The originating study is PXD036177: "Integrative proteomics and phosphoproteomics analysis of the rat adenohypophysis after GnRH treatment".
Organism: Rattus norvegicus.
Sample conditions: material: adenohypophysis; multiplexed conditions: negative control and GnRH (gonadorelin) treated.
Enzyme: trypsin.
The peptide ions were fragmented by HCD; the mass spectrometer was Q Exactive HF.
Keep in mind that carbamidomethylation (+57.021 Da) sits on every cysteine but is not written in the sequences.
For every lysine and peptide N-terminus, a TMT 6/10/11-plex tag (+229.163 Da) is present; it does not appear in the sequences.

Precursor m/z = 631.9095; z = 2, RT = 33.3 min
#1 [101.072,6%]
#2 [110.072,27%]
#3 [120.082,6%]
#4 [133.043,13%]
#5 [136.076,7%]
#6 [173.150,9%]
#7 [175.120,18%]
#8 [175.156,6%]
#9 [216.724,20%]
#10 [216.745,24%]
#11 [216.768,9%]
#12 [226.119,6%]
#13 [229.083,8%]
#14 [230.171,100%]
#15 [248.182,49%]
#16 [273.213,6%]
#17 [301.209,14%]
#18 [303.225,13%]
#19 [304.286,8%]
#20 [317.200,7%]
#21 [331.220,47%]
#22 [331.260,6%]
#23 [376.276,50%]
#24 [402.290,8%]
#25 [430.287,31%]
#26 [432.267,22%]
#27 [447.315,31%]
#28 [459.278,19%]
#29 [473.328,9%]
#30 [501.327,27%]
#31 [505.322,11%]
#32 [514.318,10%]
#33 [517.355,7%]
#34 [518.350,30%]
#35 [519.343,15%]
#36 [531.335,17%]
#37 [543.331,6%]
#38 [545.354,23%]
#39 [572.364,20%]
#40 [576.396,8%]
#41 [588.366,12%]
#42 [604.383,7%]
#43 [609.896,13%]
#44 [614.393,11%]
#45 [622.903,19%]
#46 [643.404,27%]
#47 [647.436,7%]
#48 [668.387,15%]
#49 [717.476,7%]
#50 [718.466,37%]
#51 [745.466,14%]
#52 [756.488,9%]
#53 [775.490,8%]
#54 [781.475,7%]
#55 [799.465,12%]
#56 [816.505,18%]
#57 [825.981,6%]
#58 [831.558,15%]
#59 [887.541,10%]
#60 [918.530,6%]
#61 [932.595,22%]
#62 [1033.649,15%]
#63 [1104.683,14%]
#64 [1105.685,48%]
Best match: TTISIAAK
Match confidence: 99%
Close rivals: none
Modifications: only the fixed ones
Molecular formula: C51[13C]8H105N11[15N]2O16
Mass error: +2.6 ppm
Matched intensity: 47%
Cleavages seen: 6 of 7
Residues whose order the peaks leave open: S4-I5
Fragment assignments:
  376.28 y1
  447.32 y2
  518.35 y3
  718.47 y5
  831.56 y6
  932.60 y7
  331.22 b1
  432.27 b2
  545.35 b3
  745.47 b5
  816.51 b6
  887.54 b7
  430.29 y2-NH3
  501.33 y3-NH3
  303.23 a1
  517.36 a3
  717.48 a5
  622.90 parent-H2O^2
  230.17 tag ion
Likely interfering peptide: TQIAICPNNHEVHIYEK [z=4] - b2 459.28, y2 505.32, b3 572.36, y3 668.39, b5 756.49, y5 918.53